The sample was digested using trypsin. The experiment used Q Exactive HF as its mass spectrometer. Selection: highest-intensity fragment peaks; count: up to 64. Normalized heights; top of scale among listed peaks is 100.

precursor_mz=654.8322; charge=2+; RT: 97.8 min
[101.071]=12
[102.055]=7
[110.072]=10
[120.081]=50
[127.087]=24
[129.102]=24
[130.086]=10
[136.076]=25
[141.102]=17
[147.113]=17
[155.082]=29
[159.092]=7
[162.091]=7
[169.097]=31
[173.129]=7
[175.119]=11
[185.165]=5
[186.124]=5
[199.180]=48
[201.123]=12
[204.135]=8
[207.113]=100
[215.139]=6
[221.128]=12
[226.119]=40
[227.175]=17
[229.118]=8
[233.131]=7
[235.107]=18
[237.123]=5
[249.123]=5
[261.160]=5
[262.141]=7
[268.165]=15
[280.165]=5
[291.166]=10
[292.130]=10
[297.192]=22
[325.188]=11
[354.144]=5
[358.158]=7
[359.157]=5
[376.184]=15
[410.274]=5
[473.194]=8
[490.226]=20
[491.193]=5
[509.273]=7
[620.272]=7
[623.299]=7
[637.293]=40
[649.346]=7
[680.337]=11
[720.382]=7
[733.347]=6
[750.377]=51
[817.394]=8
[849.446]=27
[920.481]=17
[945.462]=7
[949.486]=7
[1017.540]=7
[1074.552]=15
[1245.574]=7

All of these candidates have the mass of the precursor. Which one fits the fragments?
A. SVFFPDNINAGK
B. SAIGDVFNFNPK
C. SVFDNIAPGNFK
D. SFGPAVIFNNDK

It's D: SFGPAVIFNNDK. Counting the matched b and y ions gives 2 for A, 1 for B, 1 for C and 13 for D.

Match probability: 0.99
Peaks accounted for: 207.113 = a2, 750.377 = y6, 120.081 = immonium F, 226.119 = internal GPA, 637.293 = y5, 169.097 = internal PA, 155.082 = internal GP, 849.446 = y7, 129.102 = y1-H2O, 127.087 = internal GP-CO, 490.226 = y4, 235.107 = b2, 141.102 = internal PA-CO, 147.113 = y1, 920.481 = y8, 376.184 = y3, 268.165 = internal PAV, 1074.552 = y10, 325.188 = internal GPAV, 130.086 = y1-NH3, 292.130 = b3, 473.194 = y4-NH3, 509.273 = y9++, 262.141 = y2, 620.272 = y5-NH3, 1017.540 = y9, 733.347 = y6-NH3, 359.157 = y3-NH3, 261.160 = internal IF
Looks chimeric with: IIIDTYGGWGAHGGGAFSGK (3+), giving 204.135 = y2, 227.175 = b2, 291.166 = y3, 680.337 = y8, 817.394 = y9, 1245.574 = y14